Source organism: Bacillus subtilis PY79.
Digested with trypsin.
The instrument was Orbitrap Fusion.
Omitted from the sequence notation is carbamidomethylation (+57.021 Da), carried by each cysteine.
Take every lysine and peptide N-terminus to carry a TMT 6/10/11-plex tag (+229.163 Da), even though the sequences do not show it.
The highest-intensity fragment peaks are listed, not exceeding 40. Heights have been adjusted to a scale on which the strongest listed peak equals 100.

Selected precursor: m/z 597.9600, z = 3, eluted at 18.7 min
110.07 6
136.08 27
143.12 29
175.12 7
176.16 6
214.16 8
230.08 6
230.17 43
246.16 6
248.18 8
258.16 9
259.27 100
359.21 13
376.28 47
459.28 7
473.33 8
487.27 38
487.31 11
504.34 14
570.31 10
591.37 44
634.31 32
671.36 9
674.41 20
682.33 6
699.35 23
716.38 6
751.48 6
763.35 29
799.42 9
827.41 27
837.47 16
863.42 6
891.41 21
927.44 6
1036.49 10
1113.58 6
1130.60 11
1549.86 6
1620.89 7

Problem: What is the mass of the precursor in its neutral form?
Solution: It is 1790.858 Da, since (m/z − 1.00728) × 3 gives that value.

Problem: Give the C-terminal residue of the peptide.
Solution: Residue: lysine (K).

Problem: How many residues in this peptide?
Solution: Number of residues: 10.

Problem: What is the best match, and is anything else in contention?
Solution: {"EQM(ox)EQYM(ox)SQK": 0.99}

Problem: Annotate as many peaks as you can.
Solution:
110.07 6 ?
136.08 27 imm. Y
143.12 29 ?
175.12 7 ?
176.16 6 ?
214.16 8 ?
230.08 6 ?
230.17 43 cleaved tag
246.16 6 ?
248.18 8 ?
258.16 9 ?
259.27 100 ?
359.21 13 b1
376.28 47 y1
459.28 7 a2
473.33 8 ?
487.27 38 b2
487.31 11 y2-NH3
504.34 14 y2
570.31 10 b3-CH4SO
591.37 44 y3
634.31 32 b3
671.36 9 ?
674.41 20 y4-CH4SO
682.33 6 ?
699.35 23 b4-CH4SO
716.38 6 ?
751.48 6 ?
763.35 29 b4
799.42 9 ?
827.41 27 b5-CH4SO
837.47 16 y5-CH4SO
863.42 6 a5
891.41 21 b5
927.44 6 ?
1036.49 10 ?
1113.58 6 ?
1130.60 11 ?
1549.86 6 ?
1620.89 7 ?

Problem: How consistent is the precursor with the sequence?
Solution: Using the theoretical m/z of 597.9601, one obtains an error of -0.2 ppm.

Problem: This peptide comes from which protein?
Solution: UvrABC system protein A (uvrA, O34863), residues 395 to 404.

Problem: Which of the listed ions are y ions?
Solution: y1, y2 and y3.

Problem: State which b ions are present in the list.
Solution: b1, b2, b3, b4 and b5.